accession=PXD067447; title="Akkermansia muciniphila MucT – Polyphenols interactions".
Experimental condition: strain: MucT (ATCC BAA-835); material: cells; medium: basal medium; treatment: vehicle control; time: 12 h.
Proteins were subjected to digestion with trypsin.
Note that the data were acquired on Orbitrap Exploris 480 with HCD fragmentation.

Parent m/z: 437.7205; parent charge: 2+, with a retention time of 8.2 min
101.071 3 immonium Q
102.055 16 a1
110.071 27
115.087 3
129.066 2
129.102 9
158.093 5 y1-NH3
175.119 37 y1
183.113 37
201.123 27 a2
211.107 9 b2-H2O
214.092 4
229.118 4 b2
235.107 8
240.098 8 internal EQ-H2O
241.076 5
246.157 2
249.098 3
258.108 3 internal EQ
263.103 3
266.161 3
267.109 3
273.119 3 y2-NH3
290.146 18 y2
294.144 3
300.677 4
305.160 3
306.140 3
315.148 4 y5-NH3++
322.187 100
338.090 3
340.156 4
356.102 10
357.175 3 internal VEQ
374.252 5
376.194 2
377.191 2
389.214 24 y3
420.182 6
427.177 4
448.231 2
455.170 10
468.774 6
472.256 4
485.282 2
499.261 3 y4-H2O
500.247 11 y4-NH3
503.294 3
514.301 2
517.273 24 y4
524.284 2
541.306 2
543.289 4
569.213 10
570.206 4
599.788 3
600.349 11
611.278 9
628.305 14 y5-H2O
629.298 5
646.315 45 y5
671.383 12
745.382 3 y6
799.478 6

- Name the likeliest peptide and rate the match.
  EVEQVDR
Estimated probability: 0.90

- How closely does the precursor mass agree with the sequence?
  Theoretical m/z 437.7169; mass error +8.3 ppm.

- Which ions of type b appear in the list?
  b2.